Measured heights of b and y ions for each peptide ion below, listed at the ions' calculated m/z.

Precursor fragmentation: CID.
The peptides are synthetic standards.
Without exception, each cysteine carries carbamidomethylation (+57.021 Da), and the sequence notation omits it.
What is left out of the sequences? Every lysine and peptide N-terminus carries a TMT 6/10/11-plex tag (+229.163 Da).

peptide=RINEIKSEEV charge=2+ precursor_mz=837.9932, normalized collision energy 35
-----
386.271=51 = b1
499.355=13 = b2
606.895=192 = b6²⁺
613.398=38 = b3
650.411=115 = b7²⁺
714.932=461 = b8²⁺
742.441=218 = b4
779.454=1000 = b9²⁺
820.461=641 = y5
855.525=38 = b5
933.545=179 = y6
1062.588=26 = y7
1176.631=51 = y8
1289.715=103 = y9
-----

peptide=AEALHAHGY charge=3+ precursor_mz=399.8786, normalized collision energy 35
-----
182.081=290 = y1
239.103=390 = y2
292.632=600 = y5²⁺
301.207=50 = b1
349.174=80 = y6²⁺
376.162=530 = y3
384.693=1000 = y7²⁺
411.737=230 = b6²⁺
430.250=290 = b2
447.199=270 = y4
449.214=30 = y8²⁺
480.267=920 = b7²⁺
501.287=640 = b3
508.777=720 = b8²⁺
584.258=330 = y5
614.371=480 = b4
697.342=20 = y6
751.430=70 = b5
768.379=20 = y7
822.467=190 = b6
-----

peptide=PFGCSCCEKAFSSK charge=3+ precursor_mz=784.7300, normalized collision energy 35
-----
376.276=139 = y1
463.308=56 = y2
474.291=56 = b2
531.313=28 = b3
550.340=111 = y3
563.355=139 = y6²⁺
691.344=83 = b4
697.408=222 = y4
707.892=56 = y8²⁺
768.445=194 = y5
778.376=28 = b5
792.872=56 = b9²⁺
828.391=167 = b10²⁺
831.423=83 = y10²⁺
901.925=139 = b11²⁺
911.439=83 = y11²⁺
938.406=28 = b6
939.949=194 = y12²⁺
945.441=111 = b12²⁺
988.957=56 = b13²⁺
1013.483=83 = y13²⁺
1098.437=1000 = b7
1227.479=83 = b8
-----

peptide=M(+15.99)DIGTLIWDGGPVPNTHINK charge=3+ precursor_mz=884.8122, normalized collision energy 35
-----
370.734=59 = y4²⁺
376.276=118 = y1
377.206=29 = b1
421.258=59 = y5²⁺
490.319=353 = y2
492.233=88 = b2
526.806=941 = y7²⁺
603.403=294 = y3
605.317=88 = b3
624.867=206 = y9²⁺
653.377=147 = y10²⁺
662.338=29 = b4
681.888=882 = y11²⁺
739.402=118 = y12²⁺
740.462=235 = y4
763.386=59 = b5
832.441=177 = y13²⁺
841.509=118 = y5
876.470=59 = b6
955.552=59 = y6
989.554=412 = b7
1024.560=59 = y17²⁺
1025.517=147 = b17²⁺
1052.605=1000 = y7
1081.102=147 = y18²⁺
1082.059=147 = b18²⁺
1139.080=118 = b19²⁺
1175.633=88 = b8
1248.726=177 = y9
1290.660=353 = b9
1347.682=59 = b10
1362.769=59 = y11
1404.703=177 = b11
1600.824=147 = b13
-----

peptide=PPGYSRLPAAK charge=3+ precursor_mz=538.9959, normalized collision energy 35
-----
188.642=40 = y1²⁺
308.205=160 = y4²⁺
327.223=10 = b1
364.747=20 = y5²⁺
376.276=240 = y1
424.276=20 = b2
442.798=20 = y6²⁺
444.250=1000 = b6²⁺
447.313=260 = y2
481.297=70 = b3
486.314=130 = y7²⁺
500.793=120 = b7²⁺
518.350=320 = y3
549.319=20 = b8²⁺
567.845=30 = y8²⁺
584.837=40 = b9²⁺
596.356=70 = y9²⁺
615.403=890 = y4
620.356=110 = b10²⁺
644.361=680 = b4
644.882=490 = y10²⁺
728.487=620 = y5
731.393=610 = b5
887.494=10 = b6
1134.683=10 = y8
1288.757=30 = y10
-----

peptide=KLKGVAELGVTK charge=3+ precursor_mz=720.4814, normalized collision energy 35
-----
317.210=22 = y4²⁺
376.276=311 = y1
477.323=333 = y2
523.326=22 = y8²⁺
529.389=133 = b3²⁺
557.899=200 = b4²⁺
576.392=133 = y3
587.428=178 = b1
607.434=400 = b5²⁺
633.413=556 = y4
642.952=422 = b6²⁺
700.512=267 = b2
707.473=1000 = b7²⁺
730.466=44 = y10²⁺
746.497=333 = y5
764.016=689 = b8²⁺
787.008=178 = y11²⁺
792.526=533 = b9²⁺
842.060=267 = b10²⁺
875.540=133 = y6
892.584=244 = b11²⁺
946.577=222 = y7
1045.646=44 = y8
1102.667=89 = y9
1284.897=156 = b6
-----

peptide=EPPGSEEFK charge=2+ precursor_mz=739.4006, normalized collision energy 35
-----
359.213=270 = b1
376.276=50 = y1
456.266=30 = b2
511.771=110 = y7²⁺
523.344=110 = y2
560.298=1000 = y8²⁺
652.387=60 = y3
781.429=20 = y4
826.414=30 = b6
868.461=20 = y5
925.483=100 = y6
955.457=50 = b7
1022.536=70 = y7
1102.525=30 = b8
1119.588=500 = y8
-----

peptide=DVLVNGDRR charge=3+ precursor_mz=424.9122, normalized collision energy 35
-----
166.114=1000 = y2²⁺
175.119=250 = y1
223.627=20 = y3²⁺
252.138=90 = y4²⁺
309.159=110 = y5²⁺
331.220=160 = y2
345.197=150 = b1
358.694=100 = y6²⁺
415.236=340 = y7²⁺
444.266=170 = b2
446.247=60 = y3
464.770=230 = y8²⁺
503.268=30 = y4
549.809=210 = b8²⁺
557.350=430 = b3
617.311=50 = y5
656.418=110 = b4
770.461=30 = b5
942.509=410 = b7
-----